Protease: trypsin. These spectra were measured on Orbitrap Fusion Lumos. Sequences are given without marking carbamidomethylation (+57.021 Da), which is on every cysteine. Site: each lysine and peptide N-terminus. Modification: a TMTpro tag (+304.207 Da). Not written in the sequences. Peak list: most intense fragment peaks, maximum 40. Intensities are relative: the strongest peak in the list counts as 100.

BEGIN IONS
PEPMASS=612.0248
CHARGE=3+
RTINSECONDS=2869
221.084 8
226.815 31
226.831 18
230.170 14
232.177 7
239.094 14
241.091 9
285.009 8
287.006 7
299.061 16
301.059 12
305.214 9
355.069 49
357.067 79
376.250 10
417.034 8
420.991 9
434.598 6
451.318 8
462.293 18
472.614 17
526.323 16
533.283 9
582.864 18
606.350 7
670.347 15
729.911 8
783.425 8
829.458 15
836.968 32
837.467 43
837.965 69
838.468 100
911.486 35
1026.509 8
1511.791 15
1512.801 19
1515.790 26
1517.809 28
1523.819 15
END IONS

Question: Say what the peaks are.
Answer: cleaved tag = 305.214 | b1 = 376.250 | b3^2 = 462.293 | b4^2 = 526.323 | y4 = 533.283 | b5^2 = 582.864 | parent-17^3 = 606.350 | y5 = 670.347 | y9^2 = 729.911 | y6 = 783.425 | y7 = 911.486 | y8 = 1026.509

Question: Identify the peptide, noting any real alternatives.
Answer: AKDQIHNMIR, probability 99%

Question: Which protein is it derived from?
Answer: protein-glutamate O-methyltransferase (cheR, Q6MHS2), residues 203 to 212.

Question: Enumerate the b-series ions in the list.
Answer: b1, b3, b4 and b5.

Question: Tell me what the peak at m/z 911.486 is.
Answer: The peak at m/z 911.486 is y7: the last 7 residues (QIHNMIR), charge 1+.